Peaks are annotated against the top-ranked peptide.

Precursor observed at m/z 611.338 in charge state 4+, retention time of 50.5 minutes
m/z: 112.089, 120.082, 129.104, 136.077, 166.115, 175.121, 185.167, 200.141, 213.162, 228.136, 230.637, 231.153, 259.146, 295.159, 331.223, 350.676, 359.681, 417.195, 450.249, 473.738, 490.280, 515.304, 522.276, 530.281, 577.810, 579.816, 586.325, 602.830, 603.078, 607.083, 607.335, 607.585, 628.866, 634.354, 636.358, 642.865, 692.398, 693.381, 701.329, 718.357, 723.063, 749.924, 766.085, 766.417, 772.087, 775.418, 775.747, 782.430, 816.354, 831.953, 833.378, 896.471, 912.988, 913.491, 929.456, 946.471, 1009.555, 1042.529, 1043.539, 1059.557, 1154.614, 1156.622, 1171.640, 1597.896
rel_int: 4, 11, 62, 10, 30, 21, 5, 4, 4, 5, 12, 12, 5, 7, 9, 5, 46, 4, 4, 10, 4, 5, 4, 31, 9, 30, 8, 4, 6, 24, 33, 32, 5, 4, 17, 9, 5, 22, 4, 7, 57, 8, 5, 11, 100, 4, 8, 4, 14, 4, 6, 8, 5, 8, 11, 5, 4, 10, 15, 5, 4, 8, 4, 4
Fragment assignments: {"772.087": "y18^3", "723.063": "y17^3", "359.681": "y5^2", "607.335": "parent-NH3^4+i", "607.585": "parent-NH3^4+2i", "530.281": "y8^2", "166.115": "y2^2", "579.816": "y9^2", "607.083": "parent-NH3^4", "693.381": "y11^2", "175.121": "y1", "636.358": "y10^2", "816.354": "y6-NH3", "230.637": "y3^2", "120.082": "immonium F", "136.077": "immonium Y", "473.738": "y7^2", "1042.529": "y8-NH3", "577.810": "b9-NH3^2", "642.865": "b10^2", "331.223": "y2", "749.924": "y12^2", "913.491": "y14^2+i", "586.325": "b9^2", "718.357": "y5", "295.159": "y4^2", "833.378": "y6", "185.167": "int LV-CO", "350.676": "y5-H2O^2", "912.988": "y14^2", "692.398": "b11^2", "1059.557": "y8", "228.136": "int LN", "946.471": "y7", "259.146": "b2-NH3", "1171.640": "b9", "200.141": "int LN-CO", "634.354": "b10-NH3^2", "701.329": "y5-NH3", "417.195": "y6^2", "1154.614": "b9-NH3", "213.162": "int LV", "112.089": "immonium R-NH3", "490.280": "int FSVR"}
Assignment: KFSVRYYLNLVLIDEEERR (99%)
Molecular formula: C111H176N30O32; Calculated monoisotopic mass: 2441.3067 Da; Backbone bonds with an ion: 15 of 18; Source protein: Vacuolar protein sorting-associated protein 26B (VPS26B, Q4G0F5); Protein positions: 265-283

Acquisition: The sample was taken from Homo sapiens. Protease for the digest: trypsin. Fragmentation by HCD.